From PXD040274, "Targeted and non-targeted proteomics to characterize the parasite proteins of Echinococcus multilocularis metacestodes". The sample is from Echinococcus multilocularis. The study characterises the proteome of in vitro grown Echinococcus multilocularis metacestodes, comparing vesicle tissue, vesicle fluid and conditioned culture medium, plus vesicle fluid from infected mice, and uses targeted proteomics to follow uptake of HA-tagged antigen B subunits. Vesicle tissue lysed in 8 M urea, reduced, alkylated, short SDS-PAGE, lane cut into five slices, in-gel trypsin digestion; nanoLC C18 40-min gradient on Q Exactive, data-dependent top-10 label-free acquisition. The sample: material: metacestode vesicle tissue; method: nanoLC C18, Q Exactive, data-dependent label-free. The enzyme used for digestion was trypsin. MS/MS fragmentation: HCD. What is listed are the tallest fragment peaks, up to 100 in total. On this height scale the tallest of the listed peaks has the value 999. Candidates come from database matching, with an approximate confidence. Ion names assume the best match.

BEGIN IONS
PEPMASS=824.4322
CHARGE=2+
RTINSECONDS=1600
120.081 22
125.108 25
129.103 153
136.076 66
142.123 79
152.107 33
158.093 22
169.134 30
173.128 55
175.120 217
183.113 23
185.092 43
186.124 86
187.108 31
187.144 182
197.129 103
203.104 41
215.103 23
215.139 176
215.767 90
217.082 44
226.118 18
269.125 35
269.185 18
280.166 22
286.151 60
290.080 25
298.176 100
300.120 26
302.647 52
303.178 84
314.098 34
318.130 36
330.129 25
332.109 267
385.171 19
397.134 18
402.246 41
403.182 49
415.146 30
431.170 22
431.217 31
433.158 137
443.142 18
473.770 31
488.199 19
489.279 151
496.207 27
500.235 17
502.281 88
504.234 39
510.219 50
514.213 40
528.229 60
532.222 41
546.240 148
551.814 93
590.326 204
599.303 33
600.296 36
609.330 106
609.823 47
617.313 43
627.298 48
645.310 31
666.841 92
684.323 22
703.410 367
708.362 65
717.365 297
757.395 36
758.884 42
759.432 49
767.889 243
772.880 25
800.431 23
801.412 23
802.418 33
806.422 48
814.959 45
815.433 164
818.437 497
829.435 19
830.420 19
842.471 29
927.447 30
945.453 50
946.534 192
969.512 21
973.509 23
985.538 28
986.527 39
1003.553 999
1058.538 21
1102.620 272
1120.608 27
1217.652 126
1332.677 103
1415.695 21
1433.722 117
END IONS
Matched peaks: 175.120 is y(1) +R, 303.178 is y(2) +Q, 402.246 is y(3) +V, 489.279 is y(4) +S, 590.326 is y(5) +T, 703.410 is y(6) +L, 818.437 is y(7) +D, 946.534 is y(8) +K, 473.770 is y(8)++, 1003.553 is y(9) +G, 502.281 is y(9)++, 1102.620 is y(10) +V, 551.814 is y(10)++, 1217.652 is y(11) +D, 609.330 is y(11)++, 1332.677 is y(12) +D, 666.841 is y(12)++, 1433.722 is y(13) +T, 717.365 is y(13)++, 767.889 is y(14)++ +T, 215.139 is b(2) +LT, 431.217 is b(4) +TD, 546.240 is b(5) +D, 645.310 is b(6) +V, 830.420 is b(8) +GK, 945.453 is b(9) +D, 1058.538 is b(10) +L, 158.093 is y(1)-NH3, 286.151 is y(2)-NH3, 800.431 is y(7)-H2O, 801.412 is y(7)-NH3, 985.538 is y(9)-H2O, 986.527 is y(9)-NH3, 708.362 is y(13)-H2O++, 758.884 is y(14)-H2O++, 197.129 is b(2)-H2O, 298.176 is b(3)-H2O, 528.229 is b(5)-H2O, 627.298 is b(6)-H2O, 684.323 is b(7)-H2O, 927.447 is b(9)-H2O, 187.144 is a(2), 617.313 is a(6), 815.433 is precursor-H2O++, 185.092 is TT-H2O internal, 186.124 is GK internal, 187.108 is SV internal, 203.104 is TT internal, 215.103 is DV internal, 217.082 is TD internal, 300.120 is TTD-H2O internal, 314.098 is TDD-H2O internal, 318.130 is TTD internal, 330.129 is DDV internal, 332.109 is TDD internal, 433.158 is TTDD internal
Sequence: LTTDDVGKDLTSVQR
Assignment confidence: almost certain, 99%
Calculated mass: 1646.8475 Da | Precursor error: +1.4 ppm | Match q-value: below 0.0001 | Species: Echinococcus multilocularis | Neutral mass: 1646.850 Da